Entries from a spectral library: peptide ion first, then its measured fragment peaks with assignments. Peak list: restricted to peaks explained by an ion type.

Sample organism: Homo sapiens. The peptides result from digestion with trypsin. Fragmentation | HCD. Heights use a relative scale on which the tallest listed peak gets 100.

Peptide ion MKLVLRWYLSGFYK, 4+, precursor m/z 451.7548
120.0812|20 [immonium F],
129.1026|31 [y1-H2O],
130.0865|8 [y1-NH3],
136.0760|20 [immonium Y],
147.1130|14 [y1],
159.0919|7 [immonium W],
260.1433|5 [b2],
292.1297|17 [internal SGF],
292.1659|8 [y2-H2O],
301.1531|8 [y5^2],
310.1765|42 [y2],
447.2531|9 [p-H2O^4],
447.5034|10 [p-NH3^4],
457.2450|19 [y3],
482.3455|5 [internal LVLR],
514.2670|58 [y4],
537.3022|10 [b8-NH3^2],
545.8163|55 [b8^2],
583.2885|8 [y5-H2O],
601.2993|100 [y5],
657.8546|9 [y10-H2O^2],
707.3886|5 [y11-H2O^2],
741.4820|10 [b6]
Confidence: high, 99%

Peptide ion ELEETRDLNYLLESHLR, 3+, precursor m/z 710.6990
102.0553|11 [a1],
110.0715|17 [immonium H],
136.0755|100 [immonium Y],
175.1186|13 [y1],
200.1391|10 [internal LN-CO],
215.1387|38 [a2],
225.1230|8 [b2-H2O],
228.1338|23 [internal LN],
243.1341|13 [b2],
377.7134|9 [y6^2],
425.2608|7 [y3],
512.2937|29 [y4],
641.3353|47 [y5],
754.4194|77 [y6],
815.4370|9 [y13^2],
855.3852|7 [b7-H2O],
867.5029|22 [y7],
879.9571|9 [y14^2],
944.4789|29 [y15^2],
1030.5726|6 [y8],
1082.5095|19 [b9-H2O],
1100.5215|21 [b9],
1245.5714|9 [b10-H2O],
1263.5817|14 [b10]
Confidence: high, 99%